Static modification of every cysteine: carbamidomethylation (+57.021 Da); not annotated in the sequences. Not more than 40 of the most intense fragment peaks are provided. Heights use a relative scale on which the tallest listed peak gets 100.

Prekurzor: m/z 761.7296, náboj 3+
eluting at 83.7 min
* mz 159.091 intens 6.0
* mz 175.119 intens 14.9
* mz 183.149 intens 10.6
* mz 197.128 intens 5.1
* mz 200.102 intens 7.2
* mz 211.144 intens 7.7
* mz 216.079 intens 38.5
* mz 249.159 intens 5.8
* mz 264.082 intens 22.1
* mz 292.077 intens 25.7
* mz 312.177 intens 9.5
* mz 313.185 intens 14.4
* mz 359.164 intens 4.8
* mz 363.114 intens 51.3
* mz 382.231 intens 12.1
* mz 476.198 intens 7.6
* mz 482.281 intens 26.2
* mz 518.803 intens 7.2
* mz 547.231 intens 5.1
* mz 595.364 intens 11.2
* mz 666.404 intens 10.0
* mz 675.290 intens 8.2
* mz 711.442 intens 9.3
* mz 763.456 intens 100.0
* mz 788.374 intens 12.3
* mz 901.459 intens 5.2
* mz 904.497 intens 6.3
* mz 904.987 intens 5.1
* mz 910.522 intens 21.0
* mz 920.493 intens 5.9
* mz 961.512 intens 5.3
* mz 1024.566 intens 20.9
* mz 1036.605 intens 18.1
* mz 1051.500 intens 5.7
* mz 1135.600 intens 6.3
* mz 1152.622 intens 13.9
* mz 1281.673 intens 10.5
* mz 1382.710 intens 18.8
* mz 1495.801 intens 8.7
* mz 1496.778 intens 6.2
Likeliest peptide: CMALAQLLTEQNFPAIGIHR - firm
Mods: only the fixed ones; Matched intensity: 76%; Bond coverage: 17 of 19; Neutral mass: 2282.167 Da; Residues the ladder does not order: C1-M2, G17-I18
Peak identities:
* mz 159.091 intens 6.0 ?
* mz 175.119 intens 14.9 y1
* mz 183.149 intens 10.6 ?
* mz 197.128 intens 5.1 ?
* mz 200.102 intens 7.2 internal AQ
* mz 211.144 intens 7.7 ?
* mz 216.079 intens 38.5 ?
* mz 249.159 intens 5.8 ?
* mz 264.082 intens 22.1 a2
* mz 292.077 intens 25.7 b2
* mz 312.177 intens 9.5 y2
* mz 313.185 intens 14.4 internal LAQ
* mz 359.164 intens 4.8 ?
* mz 363.114 intens 51.3 b3
* mz 382.231 intens 12.1 y7^2
* mz 476.198 intens 7.6 b4
* mz 482.281 intens 26.2 y4
* mz 518.803 intens 7.2 ?
* mz 547.231 intens 5.1 b5
* mz 595.364 intens 11.2 y5
* mz 666.404 intens 10.0 y6
* mz 675.290 intens 8.2 b6
* mz 711.442 intens 9.3 ?
* mz 763.456 intens 100.0 y7
* mz 788.374 intens 12.3 b7
* mz 901.459 intens 5.2 b8
* mz 904.497 intens 6.3 y16^2
* mz 904.987 intens 5.1 ?
* mz 910.522 intens 21.0 y8
* mz 920.493 intens 5.9 ?
* mz 961.512 intens 5.3 ?
* mz 1024.566 intens 20.9 y9
* mz 1036.605 intens 18.1 ?
* mz 1051.500 intens 5.7 ?
* mz 1135.600 intens 6.3 y10-NH3
* mz 1152.622 intens 13.9 y10
* mz 1281.673 intens 10.5 y11
* mz 1382.710 intens 18.8 y12
* mz 1495.801 intens 8.7 y13
* mz 1496.778 intens 6.2 ?

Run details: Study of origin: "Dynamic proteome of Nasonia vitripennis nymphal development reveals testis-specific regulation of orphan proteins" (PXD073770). In terms of species, the sample is from Nasonia vitripennis. The proteins underwent trypsin digestion. The mass spectrometer was Q Exactive HF.